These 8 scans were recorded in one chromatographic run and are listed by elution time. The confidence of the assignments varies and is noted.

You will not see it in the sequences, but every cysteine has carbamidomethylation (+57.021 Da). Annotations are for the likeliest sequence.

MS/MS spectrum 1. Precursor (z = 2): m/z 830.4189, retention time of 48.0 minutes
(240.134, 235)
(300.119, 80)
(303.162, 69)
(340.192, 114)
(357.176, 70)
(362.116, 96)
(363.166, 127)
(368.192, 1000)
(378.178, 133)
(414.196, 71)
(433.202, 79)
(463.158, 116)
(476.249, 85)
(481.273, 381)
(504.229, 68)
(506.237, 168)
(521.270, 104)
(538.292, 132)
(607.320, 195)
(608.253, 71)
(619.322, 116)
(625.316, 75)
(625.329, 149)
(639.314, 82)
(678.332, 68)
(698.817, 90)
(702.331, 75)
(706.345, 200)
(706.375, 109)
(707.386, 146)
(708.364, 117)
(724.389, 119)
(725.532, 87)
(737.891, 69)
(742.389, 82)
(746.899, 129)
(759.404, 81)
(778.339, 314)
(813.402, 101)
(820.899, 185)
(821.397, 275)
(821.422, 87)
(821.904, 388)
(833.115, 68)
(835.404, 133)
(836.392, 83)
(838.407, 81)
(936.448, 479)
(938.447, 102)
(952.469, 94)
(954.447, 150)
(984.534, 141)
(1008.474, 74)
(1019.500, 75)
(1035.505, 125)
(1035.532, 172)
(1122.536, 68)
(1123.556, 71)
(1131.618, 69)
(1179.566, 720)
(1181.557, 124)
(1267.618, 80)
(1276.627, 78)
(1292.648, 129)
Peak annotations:
y3 378.178
y4 506.237
y5 619.322
y6 706.345
y7 835.404
y8 936.448
y9 1035.505
y10 1122.536
y11 1179.566
y12 1292.648
b2 240.134
b3 368.192
b4 481.273
b5 538.292
b6 625.329
b7 724.389
b5-NH3 521.270
b6-H2O 607.320
b7-H2O 706.375
b7-NH3 707.386
a3 340.192
p-H2O(2+) 821.422
p-NH3(2+) 821.904
Sequences that fit:
1) [Delta:H(2)C(2)]-VNQIGSVTESIQACK (confidence 0.45)
2) [Delta:H(2)C(2)]-VNQIGSVTESLQACK (confidence 0.45)

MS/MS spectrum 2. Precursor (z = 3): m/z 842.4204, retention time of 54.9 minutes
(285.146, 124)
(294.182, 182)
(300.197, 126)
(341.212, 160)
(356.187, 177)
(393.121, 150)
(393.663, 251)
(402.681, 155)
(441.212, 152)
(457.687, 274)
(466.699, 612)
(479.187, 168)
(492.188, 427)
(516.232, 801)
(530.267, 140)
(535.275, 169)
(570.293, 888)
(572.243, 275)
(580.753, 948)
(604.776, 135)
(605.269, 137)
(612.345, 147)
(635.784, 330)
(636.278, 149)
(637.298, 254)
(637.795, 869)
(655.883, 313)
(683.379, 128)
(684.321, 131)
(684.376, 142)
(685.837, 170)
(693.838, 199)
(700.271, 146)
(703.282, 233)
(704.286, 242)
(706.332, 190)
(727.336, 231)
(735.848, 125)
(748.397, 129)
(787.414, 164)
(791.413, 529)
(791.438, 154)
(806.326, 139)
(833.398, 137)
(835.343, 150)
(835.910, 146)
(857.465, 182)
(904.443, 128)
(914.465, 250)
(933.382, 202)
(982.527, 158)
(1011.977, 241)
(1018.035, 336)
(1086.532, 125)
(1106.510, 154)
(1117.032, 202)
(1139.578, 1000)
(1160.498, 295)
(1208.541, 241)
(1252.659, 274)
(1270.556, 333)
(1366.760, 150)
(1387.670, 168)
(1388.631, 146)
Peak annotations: none
Sequences that fit: unknown

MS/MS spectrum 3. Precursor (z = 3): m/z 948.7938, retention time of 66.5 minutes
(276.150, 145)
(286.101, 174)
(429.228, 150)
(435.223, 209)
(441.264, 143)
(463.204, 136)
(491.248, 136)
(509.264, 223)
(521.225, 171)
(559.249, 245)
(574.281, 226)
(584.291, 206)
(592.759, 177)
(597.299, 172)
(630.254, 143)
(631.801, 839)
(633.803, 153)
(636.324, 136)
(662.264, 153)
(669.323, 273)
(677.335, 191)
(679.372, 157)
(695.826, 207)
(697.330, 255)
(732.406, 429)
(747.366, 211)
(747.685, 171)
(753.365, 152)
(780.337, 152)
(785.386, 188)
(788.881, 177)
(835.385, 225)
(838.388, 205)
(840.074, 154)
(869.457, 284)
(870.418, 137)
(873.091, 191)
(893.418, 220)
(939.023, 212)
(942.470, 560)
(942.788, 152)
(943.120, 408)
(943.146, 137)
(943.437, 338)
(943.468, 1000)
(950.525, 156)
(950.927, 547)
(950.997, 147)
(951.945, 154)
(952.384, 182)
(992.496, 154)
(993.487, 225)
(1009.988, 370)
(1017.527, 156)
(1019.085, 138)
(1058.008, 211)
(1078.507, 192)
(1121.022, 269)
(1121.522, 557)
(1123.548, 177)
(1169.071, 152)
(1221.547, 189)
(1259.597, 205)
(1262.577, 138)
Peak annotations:
y6 732.406
y7 869.457
y9(2+) 574.281
y10 1262.577
y10(2+) 631.801
y11(2+) 695.826
y13(2+) 788.881
y17(2+) 951.945
y20(2+) 1121.022
b4 491.248
b8 942.470
b11(2+) 584.291
y17-NH3(2+) 943.437
y21-NH3(2+) 1169.071
b13-H2O(2+) 669.323
p-H2O(3+) 942.788
p-NH3(3+) 943.120
y20(2+)+i 1121.522
Sequences that fit:
1) LDVYLSHNPAGTSVQN[Deamidated]MFHWTQAVK (confidence 0.75)
2) anything else (confidence 0.25)

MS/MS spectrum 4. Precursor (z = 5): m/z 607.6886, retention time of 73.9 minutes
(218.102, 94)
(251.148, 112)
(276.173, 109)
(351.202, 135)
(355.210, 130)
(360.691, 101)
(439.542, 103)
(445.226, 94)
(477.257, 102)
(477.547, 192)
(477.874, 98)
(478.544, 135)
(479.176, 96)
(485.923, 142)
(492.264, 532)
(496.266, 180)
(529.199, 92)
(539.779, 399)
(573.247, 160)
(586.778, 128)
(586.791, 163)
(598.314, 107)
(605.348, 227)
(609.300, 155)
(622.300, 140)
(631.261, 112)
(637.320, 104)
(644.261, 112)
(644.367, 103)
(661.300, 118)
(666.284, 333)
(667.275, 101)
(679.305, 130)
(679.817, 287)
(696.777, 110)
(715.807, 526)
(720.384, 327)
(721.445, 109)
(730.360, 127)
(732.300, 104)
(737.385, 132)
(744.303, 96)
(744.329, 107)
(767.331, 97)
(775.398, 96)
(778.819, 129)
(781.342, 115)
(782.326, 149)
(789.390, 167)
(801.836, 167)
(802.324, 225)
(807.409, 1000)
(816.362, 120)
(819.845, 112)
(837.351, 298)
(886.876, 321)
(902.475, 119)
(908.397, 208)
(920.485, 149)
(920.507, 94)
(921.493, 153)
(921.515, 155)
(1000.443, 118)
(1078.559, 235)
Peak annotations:
y3 355.210
y4 492.264
y5 605.348
y6 720.384
y6(2+) 360.691
y7 807.409
y8 920.485
y9(2+) 496.266
y10 1078.559
y10(2+) 539.779
y14(2+) 737.385
b14(2+) 715.807
b15(2+) 781.342
b17(2+) 886.876
y7-H2O 789.390
y8-H2O 902.475
int(LH) 251.148
y8+i 921.493
Sequences that fit:
1) VADALTNAVAHVDDMPNALSALSDLHAHK, carrying a calcium ion in place of two protons (+37.947 Da) at an undetermined site (confidence 0.40)
2) anything else (confidence 0.60)

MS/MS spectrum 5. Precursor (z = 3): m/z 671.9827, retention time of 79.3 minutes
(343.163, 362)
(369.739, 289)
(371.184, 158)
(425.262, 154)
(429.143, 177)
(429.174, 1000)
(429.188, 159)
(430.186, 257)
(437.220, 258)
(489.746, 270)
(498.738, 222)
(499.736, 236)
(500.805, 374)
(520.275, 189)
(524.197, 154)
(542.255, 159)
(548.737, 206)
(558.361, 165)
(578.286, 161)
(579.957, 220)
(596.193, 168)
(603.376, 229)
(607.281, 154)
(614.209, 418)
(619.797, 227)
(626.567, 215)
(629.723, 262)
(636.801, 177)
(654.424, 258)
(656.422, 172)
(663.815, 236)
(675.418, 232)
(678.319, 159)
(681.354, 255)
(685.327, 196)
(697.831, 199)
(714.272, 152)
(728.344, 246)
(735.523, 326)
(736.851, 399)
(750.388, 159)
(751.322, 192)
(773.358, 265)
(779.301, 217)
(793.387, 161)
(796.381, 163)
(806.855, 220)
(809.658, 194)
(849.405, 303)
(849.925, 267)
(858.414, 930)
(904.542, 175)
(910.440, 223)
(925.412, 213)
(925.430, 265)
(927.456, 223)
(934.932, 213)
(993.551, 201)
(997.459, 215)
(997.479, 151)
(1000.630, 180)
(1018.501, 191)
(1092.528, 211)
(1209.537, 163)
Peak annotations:
y5 681.354
y6 796.381
y7 925.430
y8(2+) 498.738
y10(2+) 619.797
y12(2+) 736.851
y13(2+) 793.387
b3 429.174
b4 542.255
b8 1018.501
y9-NH3 1092.528
y12-NH3(2+) 728.344
y14-NH3(2+) 849.405
b15-H2O(2+) 925.412
Sequences that fit:
1) [Delta:H(2)C(2)]-CLELFSELAEDKENYK (confidence 0.35)
2) anything else (confidence 0.65)

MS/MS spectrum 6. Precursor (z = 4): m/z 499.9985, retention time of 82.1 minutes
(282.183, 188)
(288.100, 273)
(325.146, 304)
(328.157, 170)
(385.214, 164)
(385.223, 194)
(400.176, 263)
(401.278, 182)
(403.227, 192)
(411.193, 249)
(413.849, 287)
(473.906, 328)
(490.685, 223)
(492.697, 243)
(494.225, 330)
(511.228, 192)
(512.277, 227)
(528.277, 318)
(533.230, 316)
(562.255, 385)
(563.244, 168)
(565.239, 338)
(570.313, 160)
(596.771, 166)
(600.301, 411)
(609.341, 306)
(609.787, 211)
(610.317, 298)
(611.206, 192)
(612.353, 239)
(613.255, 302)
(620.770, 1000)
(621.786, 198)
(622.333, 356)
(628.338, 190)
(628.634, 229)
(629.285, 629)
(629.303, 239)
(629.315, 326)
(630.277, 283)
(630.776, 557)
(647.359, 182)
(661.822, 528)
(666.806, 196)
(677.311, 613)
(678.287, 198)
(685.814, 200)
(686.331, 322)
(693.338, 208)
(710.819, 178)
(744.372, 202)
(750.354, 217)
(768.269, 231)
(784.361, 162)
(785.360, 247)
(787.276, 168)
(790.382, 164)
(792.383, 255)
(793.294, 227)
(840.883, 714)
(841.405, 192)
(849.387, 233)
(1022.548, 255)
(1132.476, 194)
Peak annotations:
y3 403.227
y5 647.359
y10(2+) 629.285
y11(2+) 685.814
y13(2+) 792.383
y14(2+) 849.387
b5 528.277
y6-NH3 744.372
y10-NH3(2+) 620.770
y11-NH3(2+) 677.311
y14-NH3(2+) 840.883
b3-H2O 282.183
b6-H2O 609.341
b6-NH3 610.317
Sequences that fit:
1) ISVNNVLPVFDNLMQQK with a calcium ion in place of two protons (+37.947 Da); the site is not settled (confidence 0.40)
2) anything else (confidence 0.60)

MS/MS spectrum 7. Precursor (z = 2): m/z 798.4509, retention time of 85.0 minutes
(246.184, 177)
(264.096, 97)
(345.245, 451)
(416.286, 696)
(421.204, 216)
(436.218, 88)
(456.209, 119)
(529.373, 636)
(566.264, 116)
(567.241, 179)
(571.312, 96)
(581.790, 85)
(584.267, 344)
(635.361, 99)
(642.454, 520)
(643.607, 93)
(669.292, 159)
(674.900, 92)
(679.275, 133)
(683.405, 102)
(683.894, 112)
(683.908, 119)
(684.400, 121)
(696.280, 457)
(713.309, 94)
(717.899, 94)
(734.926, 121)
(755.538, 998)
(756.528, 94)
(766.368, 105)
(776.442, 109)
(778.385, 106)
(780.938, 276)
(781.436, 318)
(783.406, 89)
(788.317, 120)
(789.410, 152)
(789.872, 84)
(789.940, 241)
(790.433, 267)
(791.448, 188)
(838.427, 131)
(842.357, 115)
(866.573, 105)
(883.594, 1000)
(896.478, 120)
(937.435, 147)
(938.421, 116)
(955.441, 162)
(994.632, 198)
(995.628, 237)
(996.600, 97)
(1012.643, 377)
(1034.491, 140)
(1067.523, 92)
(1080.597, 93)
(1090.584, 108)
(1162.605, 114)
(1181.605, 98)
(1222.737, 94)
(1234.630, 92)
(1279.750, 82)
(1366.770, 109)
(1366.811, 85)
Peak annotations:
y2 246.184
y3 345.245
y4 416.286
y5 529.373
y6 642.454
y7 755.538
y8 883.594
y9 1012.643
b6 584.267
b7 713.309
b10 1067.523
y8-NH3 866.573
y9-H2O 994.632
y9-NH3 995.628
y11-NH3 1222.737
y12-NH3 1279.750
y13-NH3 1366.811
y13-H2O(2+) 683.405
y13-NH3(2+) 683.894
b6-H2O 566.264
b6-NH3 567.241
b7-NH3 696.280
b9-NH3 937.435
b11-H2O 1162.605
b12-NH3 1234.630
p-NH3(2+) 789.940
y13-H2O(2+)+i 683.908
y13-NH3(2+)+i 684.400
Sequences that fit:
1) [Glu->pyro-Glu]-ETSGNLEQLLLAVVK (confidence 0.55)
2) anything else (confidence 0.45)

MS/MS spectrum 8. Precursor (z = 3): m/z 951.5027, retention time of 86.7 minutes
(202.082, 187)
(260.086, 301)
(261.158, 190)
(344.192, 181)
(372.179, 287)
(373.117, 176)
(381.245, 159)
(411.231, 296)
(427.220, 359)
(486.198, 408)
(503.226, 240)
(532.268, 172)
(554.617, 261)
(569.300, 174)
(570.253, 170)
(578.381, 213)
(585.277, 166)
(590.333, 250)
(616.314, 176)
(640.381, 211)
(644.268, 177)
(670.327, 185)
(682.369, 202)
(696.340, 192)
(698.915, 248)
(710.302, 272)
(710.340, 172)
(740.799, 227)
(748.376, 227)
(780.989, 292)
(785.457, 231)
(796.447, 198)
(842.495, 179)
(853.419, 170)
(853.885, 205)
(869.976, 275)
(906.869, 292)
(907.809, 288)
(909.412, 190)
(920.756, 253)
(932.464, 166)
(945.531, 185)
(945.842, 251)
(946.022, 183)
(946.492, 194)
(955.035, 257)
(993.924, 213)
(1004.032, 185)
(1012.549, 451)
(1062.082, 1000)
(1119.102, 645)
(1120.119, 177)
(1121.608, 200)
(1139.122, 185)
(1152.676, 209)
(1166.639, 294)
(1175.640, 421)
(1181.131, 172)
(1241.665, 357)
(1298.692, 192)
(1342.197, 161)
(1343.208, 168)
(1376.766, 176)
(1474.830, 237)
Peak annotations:
y2 261.158
y10 1152.676
y12 1376.766
y20(2+) 1119.102
y21(2+) 1175.640
b5 503.226
b6 616.314
y17-H2O(2+) 945.531
y17-NH3(2+) 946.022
y21-H2O(2+) 1166.639
b5-NH3 486.198
Sequences that fit:
1) GISNMLDVN[Deamidated]GLFTLSHITQLVLSHNK (confidence 0.35)
2) anything else (confidence 0.65)

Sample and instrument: Source species: Homo sapiens. Recorded for this sample: material: esophagogastric junction tissue. The enzyme used for digestion was trypsin. Instrument used: autoflex.